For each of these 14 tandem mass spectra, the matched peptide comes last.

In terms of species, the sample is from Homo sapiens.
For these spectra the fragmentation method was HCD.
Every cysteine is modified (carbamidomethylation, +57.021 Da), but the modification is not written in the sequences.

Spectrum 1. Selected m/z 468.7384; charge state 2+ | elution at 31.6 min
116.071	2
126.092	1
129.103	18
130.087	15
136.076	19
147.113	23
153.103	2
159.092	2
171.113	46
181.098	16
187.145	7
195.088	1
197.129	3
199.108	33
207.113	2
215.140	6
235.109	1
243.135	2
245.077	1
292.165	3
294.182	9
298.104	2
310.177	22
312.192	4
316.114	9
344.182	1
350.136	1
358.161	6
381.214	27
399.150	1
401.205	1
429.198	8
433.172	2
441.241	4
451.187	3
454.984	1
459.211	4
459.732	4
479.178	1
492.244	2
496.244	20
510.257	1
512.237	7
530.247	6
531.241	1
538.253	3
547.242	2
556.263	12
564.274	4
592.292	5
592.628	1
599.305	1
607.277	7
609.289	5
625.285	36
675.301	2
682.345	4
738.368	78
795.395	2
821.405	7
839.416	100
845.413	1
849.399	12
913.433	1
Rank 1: PTIEDAYK (near certain)
Precursor error: +2.4 ppm; Explained intensity: 88%; Bonds covered: 7 of 7; Order not fixed by the main ion series: none
Peak labels: y1-H2O = 129.103, y1-NH3 = 130.087, Imm-Y = 136.076, y1 = 147.113, a2 = 171.113, b2-H2O = 181.098, TI-CO internal = 187.145, TI-H2O internal = 197.129, b2 = 199.108, AY-CO internal = 207.113, TI internal = 215.140, AY internal = 235.109, IE internal = 243.135, ED internal = 245.077, y2-H2O = 292.165, b3-H2O = 294.182, EDA-H2O internal = 298.104, y2 = 310.177, b3 = 312.192, EDA internal = 316.114, TIE internal = 344.182, DAY internal = 350.136, IED internal = 358.161, y3 = 381.214, IEDA internal = 429.198, TIED internal = 459.211, p-H2O++ = 459.732, EDAY internal = 479.178, y4 = 496.244, b5-H2O = 538.253, b5 = 556.263, y5-H2O = 607.277, b6-H2O = 609.289, y5 = 625.285, y6 = 738.368, y7-H2O = 821.405, y7 = 839.416

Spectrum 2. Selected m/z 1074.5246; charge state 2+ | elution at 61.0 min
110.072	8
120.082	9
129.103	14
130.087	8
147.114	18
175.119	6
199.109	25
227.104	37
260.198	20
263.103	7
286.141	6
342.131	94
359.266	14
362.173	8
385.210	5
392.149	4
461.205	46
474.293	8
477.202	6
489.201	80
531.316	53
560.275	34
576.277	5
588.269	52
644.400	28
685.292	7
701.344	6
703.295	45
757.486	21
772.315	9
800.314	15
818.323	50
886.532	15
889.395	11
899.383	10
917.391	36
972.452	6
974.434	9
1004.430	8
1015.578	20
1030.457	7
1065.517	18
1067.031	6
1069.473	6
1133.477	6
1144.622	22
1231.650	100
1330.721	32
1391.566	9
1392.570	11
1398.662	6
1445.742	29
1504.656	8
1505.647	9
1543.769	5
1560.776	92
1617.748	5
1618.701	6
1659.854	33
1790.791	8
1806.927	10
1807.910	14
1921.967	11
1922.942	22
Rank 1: PEDFVDDVSEEELLGDVLK (near certain)
Precursor error: +8.8 ppm; Explained intensity: 91%; Bonds covered: 17 of 18; Order not fixed by the main ion series: P1-E2
Peak labels: Imm-F = 120.082, y1-H2O = 129.103, y1-NH3 = 130.087, y1 = 147.114, a2 = 199.109, b2 = 227.104, y2 = 260.198, DF internal = 263.103, LGD internal = 286.141, b3 = 342.131, y3 = 359.266, DFV internal = 362.173, LGDV internal = 385.210, EDF internal = 392.149, a4 = 461.205, y4 = 474.293, DFVD internal = 477.202, b4 = 489.201, y5 = 531.316, a5 = 560.275, b5 = 588.269, y6 = 644.400, b6-H2O = 685.292, b6 = 703.295, y7 = 757.486, b7-H2O = 800.314, b7 = 818.323, y8 = 886.532, a8 = 889.395, b8-H2O = 899.383, b8 = 917.391, b9 = 1004.430, y9 = 1015.578, p-H2O++ = 1065.517, b10 = 1133.477, y10 = 1144.622, y11 = 1231.650, y12 = 1330.721, b12 = 1391.566, b12 isotope = 1392.570, y13 = 1445.742, b13 = 1504.656, b13 isotope = 1505.647, y14-NH3 = 1543.769, y14 = 1560.776, b14 = 1617.748, y15 = 1659.854, y16 = 1806.927, y17 = 1921.967

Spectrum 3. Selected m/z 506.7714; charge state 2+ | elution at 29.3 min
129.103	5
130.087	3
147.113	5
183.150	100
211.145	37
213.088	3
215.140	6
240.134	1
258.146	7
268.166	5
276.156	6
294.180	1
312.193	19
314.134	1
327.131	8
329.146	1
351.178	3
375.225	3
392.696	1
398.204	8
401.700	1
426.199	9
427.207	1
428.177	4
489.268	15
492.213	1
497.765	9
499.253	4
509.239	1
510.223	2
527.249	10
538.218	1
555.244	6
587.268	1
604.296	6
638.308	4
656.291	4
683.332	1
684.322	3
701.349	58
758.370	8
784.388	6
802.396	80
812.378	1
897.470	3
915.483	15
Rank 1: PITPDNVEK (near certain)
Precursor error: +4.5 ppm; Explained intensity: 89%; Bonds covered: 8 of 8; Order not fixed by the main ion series: none
Peak labels: y1-H2O = 129.103, y1-NH3 = 130.087, y1 = 147.113, a2 = 183.150, b2 = 211.145, PD internal = 213.088, IT internal = 215.140, y2-H2O = 258.146, y2 = 276.156, b3-H2O = 294.180, b3 = 312.193, TPD internal = 314.134, PDN internal = 327.131, DNV internal = 329.146, y6++ = 351.178, y3 = 375.225, y7-H2O++ = 392.696, y7++ = 401.700, PDNV internal = 426.199, TPDN internal = 428.177, y4 = 489.268, p-H2O++ = 497.765, PDNVE internal = 555.244, y5-NH3 = 587.268, y5 = 604.296, y6-H2O = 683.332, y6-NH3 = 684.322, y6 = 701.349, y7-H2O = 784.388, y7 = 802.396, y8-H2O = 897.470, y8 = 915.483

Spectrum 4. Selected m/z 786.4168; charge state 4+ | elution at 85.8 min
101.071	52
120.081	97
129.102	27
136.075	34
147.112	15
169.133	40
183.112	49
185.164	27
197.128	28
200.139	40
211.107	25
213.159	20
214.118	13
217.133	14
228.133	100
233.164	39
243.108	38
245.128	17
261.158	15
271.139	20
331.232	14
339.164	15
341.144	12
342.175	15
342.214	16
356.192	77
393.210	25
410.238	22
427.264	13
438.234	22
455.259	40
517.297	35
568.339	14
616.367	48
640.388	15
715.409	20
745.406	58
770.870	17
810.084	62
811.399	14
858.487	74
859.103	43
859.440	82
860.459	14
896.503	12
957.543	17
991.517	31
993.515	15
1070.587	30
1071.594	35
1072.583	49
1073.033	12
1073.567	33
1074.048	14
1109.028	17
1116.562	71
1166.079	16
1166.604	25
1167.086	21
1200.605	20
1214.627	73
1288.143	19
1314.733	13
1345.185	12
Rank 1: LNQVIFPVSYN(+0.98)DKFYKDVLEVGELAKL (very likely)
Precursor error: -8.2 ppm; Explained intensity: 64%; Bonds covered: 11 of 26; Order not fixed by the main ion series: L1-N2, N11-L19, E20-L24, A25-L27
Peak labels: Imm-Q = 101.071, Imm-F = 120.081, Imm-Y = 136.075, PV-CO internal = 169.133, VI-CO internal = 185.164, PV internal = 197.128, a2 = 200.139, b2-NH3 = 211.107, VI internal = 213.159, FP-CO internal = 217.133, b2 = 228.133, IF-CO internal = 233.164, NQ internal = 243.108, FP internal = 245.128, IF internal = 261.158, y3 = 331.232, b3-NH3 = 339.164, NQV internal = 342.175, b3 = 356.192, a4 = 427.264, b4-NH3 = 438.234, b4 = 455.259, b5 = 568.339, b6 = 715.409, y21+++ = 810.084, y8 = 858.487, y22+++ = 859.103, y22+++ isotope = 859.440, y17++ = 991.517, y18++ = 1073.033, y19++ = 1116.562, y20++ = 1166.079, y21++ = 1214.627, y22++ = 1288.143

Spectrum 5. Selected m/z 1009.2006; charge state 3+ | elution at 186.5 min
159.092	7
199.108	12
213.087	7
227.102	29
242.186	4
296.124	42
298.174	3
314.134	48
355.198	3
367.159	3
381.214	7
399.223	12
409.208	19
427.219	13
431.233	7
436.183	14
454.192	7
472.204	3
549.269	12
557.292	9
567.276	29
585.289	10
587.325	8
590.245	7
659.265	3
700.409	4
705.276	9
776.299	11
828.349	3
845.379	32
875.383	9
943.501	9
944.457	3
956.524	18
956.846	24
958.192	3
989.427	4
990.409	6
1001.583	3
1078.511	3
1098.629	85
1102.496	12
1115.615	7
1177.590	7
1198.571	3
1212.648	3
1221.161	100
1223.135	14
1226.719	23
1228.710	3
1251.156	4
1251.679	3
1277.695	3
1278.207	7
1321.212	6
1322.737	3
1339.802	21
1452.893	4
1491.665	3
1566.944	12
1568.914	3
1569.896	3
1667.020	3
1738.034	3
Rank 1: SAPESIPDTFEDAVNILKPSTIIGVAGAGR (very likely)
Precursor error: +1.1 ppm; Explained intensity: 67%; Bonds covered: 12 of 29; Order not fixed by the main ion series: S1-E4, P7-V14, S20-I22, G24-V25, A26-R30
Peak labels: PE-CO internal = 199.108, PD internal = 213.087, PE internal = 227.102, LK internal = 242.186, PES-H2O internal = 296.124, SIP internal = 298.174, PES internal = 314.134, b4-H2O = 367.159, PSTI internal = 399.223, PESI internal = 427.219, y5 = 431.233, b5-H2O = 454.192, b5 = 472.204, a6 = 557.292, b6-H2O = 567.276, b6 = 585.289, y7 = 587.325, PDTFE internal = 590.245, y8 = 700.409, PDTFED internal = 705.276, y11 = 1001.583, y12 = 1098.629, y24-NH3++ = 1212.648, y24++ = 1221.161, y13 = 1226.719, y25++ = 1277.695, y25++ isotope = 1278.207, y26++ = 1321.212, y14 = 1339.802, y15 = 1452.893, y16 = 1566.944

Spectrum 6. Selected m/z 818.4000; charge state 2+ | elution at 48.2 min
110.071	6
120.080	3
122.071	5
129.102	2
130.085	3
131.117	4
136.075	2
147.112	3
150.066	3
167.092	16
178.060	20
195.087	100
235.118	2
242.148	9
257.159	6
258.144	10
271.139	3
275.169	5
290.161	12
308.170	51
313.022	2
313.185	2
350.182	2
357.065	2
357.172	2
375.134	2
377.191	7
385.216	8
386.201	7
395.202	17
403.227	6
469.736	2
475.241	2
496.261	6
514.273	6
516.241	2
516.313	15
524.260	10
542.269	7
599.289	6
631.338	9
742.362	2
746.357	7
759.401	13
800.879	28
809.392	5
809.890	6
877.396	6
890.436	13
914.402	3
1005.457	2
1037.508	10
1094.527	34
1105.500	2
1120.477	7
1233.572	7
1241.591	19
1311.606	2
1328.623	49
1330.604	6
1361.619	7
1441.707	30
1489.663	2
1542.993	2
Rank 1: GHLSFGFMQDLQQK (near certain)
Precursor error: -1.3 ppm; Explained intensity: 85%; Bonds covered: 12 of 13; Order not fixed by the main ion series: G1-H2
Peak labels: Imm-H = 110.071, Imm-F = 120.080, y1-H2O = 129.102, y1-NH3 = 130.085, y1 = 147.112, a2 = 167.092, b2 = 195.087, LQ internal = 242.148, y2-H2O = 257.159, y2-NH3 = 258.144, y2 = 275.169, b3-H2O = 290.161, b3 = 308.170, QDL internal = 357.172, MQD internal = 375.134, b4-H2O = 377.191, y3-H2O = 385.216, y3-NH3 = 386.201, b4 = 395.202, y3 = 403.227, a5 = 514.273, y4 = 516.313, b5-H2O = 524.260, b5 = 542.269, b6 = 599.289, y5 = 631.338, y6-NH3 = 742.362, b7 = 746.357, y6 = 759.401, p-H2O++ = 809.392, p-NH3++ = 809.890, b8 = 877.396, y7 = 890.436, b9 = 1005.457, y8 = 1037.508, y9 = 1094.527, b10 = 1120.477, b11 = 1233.572, y10 = 1241.591, y11-NH3 = 1311.606, y11 = 1328.623, b12 = 1361.619, y12 = 1441.707, b13 = 1489.663

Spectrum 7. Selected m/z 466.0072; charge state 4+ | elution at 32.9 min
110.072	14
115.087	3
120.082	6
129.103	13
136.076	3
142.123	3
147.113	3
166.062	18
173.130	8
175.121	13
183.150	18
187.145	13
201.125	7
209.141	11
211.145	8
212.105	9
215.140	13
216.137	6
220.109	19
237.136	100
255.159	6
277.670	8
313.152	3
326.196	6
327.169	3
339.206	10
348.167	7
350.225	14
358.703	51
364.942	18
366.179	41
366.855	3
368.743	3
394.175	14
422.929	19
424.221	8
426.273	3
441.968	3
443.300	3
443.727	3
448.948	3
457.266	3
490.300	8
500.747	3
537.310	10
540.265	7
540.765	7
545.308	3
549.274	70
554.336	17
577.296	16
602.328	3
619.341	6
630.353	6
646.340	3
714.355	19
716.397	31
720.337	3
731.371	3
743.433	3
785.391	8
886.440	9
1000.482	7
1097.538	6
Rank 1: SKPLQPLPNTAHSISDR (near certain)
Precursor error: +7.7 ppm; Explained intensity: 32%; Bonds covered: 11 of 16; Order not fixed by the main ion series: S1-K2, P3-L4, S13-D16
Peak labels: Imm-H = 110.072, y1 = 175.121, b2 = 216.137, b5++ = 277.670, PNT internal = 313.152, b6++ = 326.196, PLQ internal = 339.206, b4 = 426.273, y8++ = 443.727, y9++ = 500.747, b5-NH3 = 537.310, y10-H2O++ = 540.265, y10-NH3++ = 540.765, y10++ = 549.274, b5 = 554.336, y5 = 577.296, y6 = 714.355, y7 = 785.391, y8 = 886.440, y9 = 1000.482, y10 = 1097.538

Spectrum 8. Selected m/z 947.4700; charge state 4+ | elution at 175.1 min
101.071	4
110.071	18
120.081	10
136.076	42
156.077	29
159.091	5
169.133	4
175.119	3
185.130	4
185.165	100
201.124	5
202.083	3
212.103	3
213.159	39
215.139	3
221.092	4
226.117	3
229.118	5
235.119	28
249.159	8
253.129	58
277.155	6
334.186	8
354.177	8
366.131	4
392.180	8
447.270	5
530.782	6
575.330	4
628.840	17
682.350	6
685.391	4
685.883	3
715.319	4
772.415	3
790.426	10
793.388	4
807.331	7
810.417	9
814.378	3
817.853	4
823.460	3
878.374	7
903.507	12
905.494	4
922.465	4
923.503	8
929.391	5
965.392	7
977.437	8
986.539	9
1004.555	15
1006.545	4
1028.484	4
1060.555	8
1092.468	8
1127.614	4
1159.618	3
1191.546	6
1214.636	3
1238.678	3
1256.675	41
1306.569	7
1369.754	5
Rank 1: VIYGSSAGFHAVDVDSGNSYDIYIPVHIQSQITPH (very likely)
Precursor error: +4.8 ppm; Explained intensity: 77%; Bonds covered: 12 of 34; Order not fixed by the main ion series: V1-I2, Y3-D21, I22-Y23, S30-I32
Peak labels: Imm-Q = 101.071, Imm-H = 110.071, Imm-F = 120.081, Imm-Y = 136.076, y1 = 156.077, a2 = 185.165, DI-CO internal = 201.124, NS internal = 202.083, b2 = 213.159, IT internal = 215.139, YG internal = 221.092, DI internal = 229.118, y2-H2O = 235.119, IY-CO internal = 249.159, y2 = 253.129, IY internal = 277.155, PVH internal = 334.186, y3 = 354.177, SYD internal = 366.131, YDI internal = 392.180, IPVH internal = 447.270, y9++ = 530.782, PVHIQ internal = 575.330, y11++ = 628.840, y6 = 682.350, y12++ = 685.391, y7-NH3 = 793.388, y7 = 810.417, y14++ = 823.460, y8-H2O = 905.494, y8 = 923.503, y9 = 1060.555, y10 = 1159.618, y11-H2O = 1238.678, y11 = 1256.675, y12 = 1369.754

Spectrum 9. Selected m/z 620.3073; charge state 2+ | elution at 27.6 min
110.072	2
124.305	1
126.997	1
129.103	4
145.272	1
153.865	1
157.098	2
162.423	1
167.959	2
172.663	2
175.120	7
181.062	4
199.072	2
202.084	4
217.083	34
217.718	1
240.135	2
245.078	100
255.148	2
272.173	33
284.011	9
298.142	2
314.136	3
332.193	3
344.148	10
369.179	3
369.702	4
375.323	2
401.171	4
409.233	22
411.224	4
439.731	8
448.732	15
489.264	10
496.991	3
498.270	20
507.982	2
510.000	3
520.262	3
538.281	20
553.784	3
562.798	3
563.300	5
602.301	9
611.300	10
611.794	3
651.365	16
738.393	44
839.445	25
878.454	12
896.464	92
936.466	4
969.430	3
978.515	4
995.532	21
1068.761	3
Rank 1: DEVGTSIEHPR (near certain)
Precursor error: +8.8 ppm; Explained intensity: 87%; Bonds covered: 10 of 10; Order not fixed by the main ion series: none
Peak labels: Imm-H = 110.072, VG-CO internal = 129.103, VG internal = 157.098, y1 = 175.120, a2 = 217.083, b2 = 245.078, y2-NH3 = 255.148, y2 = 272.173, b3 = 344.148, y6++ = 369.702, b4 = 401.171, y3 = 409.233, y7-H2O++ = 411.224, y8-H2O++ = 439.731, y8++ = 448.732, y9-H2O++ = 489.264, y9++ = 498.270, y4-H2O = 520.262, y4 = 538.281, y10-H2O++ = 553.784, y10++ = 562.798, p-H2O++ = 611.300, p-NH3++ = 611.794, y5 = 651.365, y6 = 738.393, y7 = 839.445, y8-H2O = 878.454, y8 = 896.464, y9-NH3 = 978.515, y9 = 995.532

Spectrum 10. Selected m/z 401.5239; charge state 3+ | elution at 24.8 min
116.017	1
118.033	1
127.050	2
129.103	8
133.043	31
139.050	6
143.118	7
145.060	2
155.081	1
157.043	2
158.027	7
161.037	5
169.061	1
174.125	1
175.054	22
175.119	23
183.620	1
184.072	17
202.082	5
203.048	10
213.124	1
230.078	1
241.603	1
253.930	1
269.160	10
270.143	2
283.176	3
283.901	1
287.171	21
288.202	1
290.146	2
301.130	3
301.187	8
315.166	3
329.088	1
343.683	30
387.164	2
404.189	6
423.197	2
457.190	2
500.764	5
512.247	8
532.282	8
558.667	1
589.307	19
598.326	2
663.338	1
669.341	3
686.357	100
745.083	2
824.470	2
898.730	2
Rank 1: (+42.01)-CGSGLPGKNDR (near certain)
Precursor error: -0.9 ppm; Explained intensity: 74%; Bonds covered: 7 of 10; Order not fixed by the main ion series: G2-L5
Peak labels: GS-H2O internal = 127.050, Imm-C(cam) = 133.043, GS internal = 145.060, PG internal = 155.081, a1 = 175.054, y1 = 175.119, GSG-H2O internal = 184.072, GSG internal = 202.082, b1 = 203.048, ND internal = 230.078, PGK internal = 283.176, y2 = 290.146, GSGL internal = 315.166, b3-H2O = 329.088, y6++ = 343.683, y3-NH3 = 387.164, y3 = 404.189, y10++ = 500.764, PGKND internal = 512.247, y4 = 532.282, y5 = 589.307, y6 = 686.357

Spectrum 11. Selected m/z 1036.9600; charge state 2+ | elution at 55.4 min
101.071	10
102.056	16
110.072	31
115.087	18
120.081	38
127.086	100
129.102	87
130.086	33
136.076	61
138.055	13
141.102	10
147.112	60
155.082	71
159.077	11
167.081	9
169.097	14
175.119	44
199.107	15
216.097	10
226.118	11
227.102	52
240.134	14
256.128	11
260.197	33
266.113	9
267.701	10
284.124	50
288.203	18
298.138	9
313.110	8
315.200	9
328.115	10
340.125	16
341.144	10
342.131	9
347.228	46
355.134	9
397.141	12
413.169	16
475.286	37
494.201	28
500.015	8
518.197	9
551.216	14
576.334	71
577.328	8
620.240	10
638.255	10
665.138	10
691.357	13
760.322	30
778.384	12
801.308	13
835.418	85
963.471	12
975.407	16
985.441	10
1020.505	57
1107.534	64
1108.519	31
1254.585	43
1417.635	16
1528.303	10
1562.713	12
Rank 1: GPEGGGGGSYFSGQGSDTGASLK (near certain)
Precursor error: -1.4 ppm; Explained intensity: 73%; Bonds covered: 16 of 22; Order not fixed by the main ion series: G1-P2, G5-S9, G19-A20
Peak labels: Imm-Q = 101.071, Imm-E = 102.056, Imm-F = 120.081, a2 = 127.086, y1-H2O = 129.102, y1-NH3 = 130.086, Imm-Y = 136.076, y1 = 147.112, b2 = 155.082, TG internal = 159.077, PE-CO internal = 199.107, GAS internal = 216.097, PE internal = 227.102, a3 = 256.128, y2 = 260.197, b3-H2O = 266.113, b3 = 284.124, b4 = 341.144, y3 = 347.228, y5 = 475.286, b7-H2O = 494.201, b8-H2O = 551.216, y6 = 576.334, b9-H2O = 638.255, y7 = 691.357, y8 = 778.384, b10-H2O = 801.308, y9 = 835.418, y10 = 963.471, y11 = 1020.505, y12 = 1107.534, y13 = 1254.585, y14 = 1417.635

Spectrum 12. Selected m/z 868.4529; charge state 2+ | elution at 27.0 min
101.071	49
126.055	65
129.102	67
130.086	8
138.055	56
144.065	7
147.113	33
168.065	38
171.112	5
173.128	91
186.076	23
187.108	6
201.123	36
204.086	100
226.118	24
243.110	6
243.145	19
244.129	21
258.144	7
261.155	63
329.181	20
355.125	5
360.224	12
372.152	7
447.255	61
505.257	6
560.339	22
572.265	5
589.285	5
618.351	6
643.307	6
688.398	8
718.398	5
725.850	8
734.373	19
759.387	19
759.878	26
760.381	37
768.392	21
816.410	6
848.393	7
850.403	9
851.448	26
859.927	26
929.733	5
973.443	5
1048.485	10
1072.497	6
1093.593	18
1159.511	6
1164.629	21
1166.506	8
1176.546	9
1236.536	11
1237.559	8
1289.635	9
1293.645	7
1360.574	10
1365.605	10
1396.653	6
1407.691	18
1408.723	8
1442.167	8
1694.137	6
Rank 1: TVQNEANKYQISVNK (near certain)
Precursor error: +0.7 ppm; Explained intensity: 59%; Bonds covered: 11 of 14; Order not fixed by the main ion series: T1-V2, N4-E5, N7-K8
Peak labels: Imm-Q = 101.071, y1-H2O = 129.102, y1-NH3 = 130.086, y1 = 147.113, a2 = 173.128, SV internal = 187.108, b2 = 201.123, QN internal = 243.110, y2-H2O = 243.145, y2-NH3 = 244.129, y2 = 261.155, b3 = 329.181, y3 = 360.224, QNE internal = 372.152, y4 = 447.255, y5 = 560.339, b5 = 572.265, b6 = 643.307, y6 = 688.398, y13-H2O++ = 759.387, y13-NH3++ = 759.878, y13-NH3++ isotope = 760.381, y13++ = 768.392, y7 = 851.448, p-NH3++ = 859.927, y9 = 1093.593, y10 = 1164.629, b10 = 1176.546, b11 = 1289.635

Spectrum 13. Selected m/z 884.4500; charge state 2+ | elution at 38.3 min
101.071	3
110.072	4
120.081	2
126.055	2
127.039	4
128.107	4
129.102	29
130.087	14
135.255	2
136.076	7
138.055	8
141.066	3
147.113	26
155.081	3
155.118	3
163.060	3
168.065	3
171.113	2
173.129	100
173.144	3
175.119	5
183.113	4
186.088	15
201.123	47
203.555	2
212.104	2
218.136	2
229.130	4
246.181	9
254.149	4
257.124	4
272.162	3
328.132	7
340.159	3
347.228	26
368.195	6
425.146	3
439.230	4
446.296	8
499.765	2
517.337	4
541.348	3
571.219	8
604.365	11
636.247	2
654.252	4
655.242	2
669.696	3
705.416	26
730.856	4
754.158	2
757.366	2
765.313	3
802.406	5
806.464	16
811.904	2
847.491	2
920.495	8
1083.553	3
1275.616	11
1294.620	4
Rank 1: (+42.01)-VAGGAWTYNTTSAVTVK (near certain)
Precursor error: +0.9 ppm; Explained intensity: 42%; Bonds covered: 10 of 16; Order not fixed by the main ion series: V1-T7
Peak labels: y1-H2O = 129.102, y1-NH3 = 130.087, Imm-Y = 136.076, y1 = 147.113, AGG internal = 186.088, y2 = 246.181, AVT-H2O internal = 254.149, AGGA internal = 257.124, AVT internal = 272.162, y3 = 347.228, y4 = 446.296, y5 = 517.337, y6 = 604.365, y7 = 705.416, y8 = 806.464, y9 = 920.495, y10 = 1083.553

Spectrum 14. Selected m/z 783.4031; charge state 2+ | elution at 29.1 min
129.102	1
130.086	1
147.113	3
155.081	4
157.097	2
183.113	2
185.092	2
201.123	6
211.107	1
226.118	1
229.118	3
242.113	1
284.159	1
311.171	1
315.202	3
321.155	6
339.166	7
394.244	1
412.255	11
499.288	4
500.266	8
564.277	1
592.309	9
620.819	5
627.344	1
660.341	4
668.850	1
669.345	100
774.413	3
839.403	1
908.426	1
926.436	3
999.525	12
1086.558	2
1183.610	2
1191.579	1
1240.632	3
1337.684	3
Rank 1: Q(+0.98)VPGPSPQFQSPPAK (near certain)
Precursor error: +2.0 ppm; Explained intensity: 92%; Bonds covered: 11 of 14; Order not fixed by the main ion series: Q1-V2, P7-Q8, P13-A14
Peak labels: y1-H2O = 129.102, y1-NH3 = 130.086, y1 = 147.113, PG internal = 155.081, PS-CO internal = 157.097, PS internal = 185.092, a2 = 201.123, b2-H2O = 211.107, PQ internal = 226.118, b2 = 229.118, GPS internal = 242.113, y3 = 315.202, PGPS internal = 339.166, y4-H2O = 394.244, y4 = 412.255, y5 = 499.288, y9++ = 500.266, PGPSPQ internal = 564.277, y11++ = 592.309, y12++ = 620.819, y6 = 627.344, y13-H2O++ = 660.341, y13++ = 669.345, y7 = 774.413, y9 = 999.525, y10 = 1086.558, y11 = 1183.610, y12 = 1240.632, y13 = 1337.684